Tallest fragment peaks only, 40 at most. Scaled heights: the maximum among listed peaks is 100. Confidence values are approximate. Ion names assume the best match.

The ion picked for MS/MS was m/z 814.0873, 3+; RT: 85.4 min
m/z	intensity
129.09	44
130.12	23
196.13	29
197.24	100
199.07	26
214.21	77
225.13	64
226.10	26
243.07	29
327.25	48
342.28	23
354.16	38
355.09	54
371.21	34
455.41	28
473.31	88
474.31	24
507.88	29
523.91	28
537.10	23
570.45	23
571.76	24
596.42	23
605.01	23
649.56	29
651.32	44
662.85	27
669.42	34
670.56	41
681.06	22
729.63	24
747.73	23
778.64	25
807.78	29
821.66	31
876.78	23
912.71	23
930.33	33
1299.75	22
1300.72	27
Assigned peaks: 473.31 (y4); 669.42 (y6); 1300.72 (y11); 651.32 (y11 2+); 778.64 (y14 2+); 821.66 (y15 2+); 371.21 (b3); 129.09 (y1-H2O); 455.41 (y4-H2O); 1299.75 (y12-H3PO4); 729.63 (y14-H3PO4 2+); 930.33 (y18-H3PO4 2+); 225.13 (b2-NH3); 354.16 (b3-NH3); 214.21 (a2); 474.31 (y4 13C)
ID: QLELSINSASPNVNHS[+79.9663]PVPTKK
Confidence: 75%
Close rivals: QLELSINSAS[+79.9663]PNVNHSPVPTKK (10%)
Same sequence; the site is what is uncertain.
Protein match: Cell division control protein 3 (CDC3, P32457)

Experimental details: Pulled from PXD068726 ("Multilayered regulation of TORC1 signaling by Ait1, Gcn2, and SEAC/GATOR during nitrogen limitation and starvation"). Origin (species): Saccharomyces cerevisiae. The protease here was trypsin. Note that the instrument was Orbitrap Fusion Lumos. Fragments were measured at unit resolution, so match them within 0.5 m/z.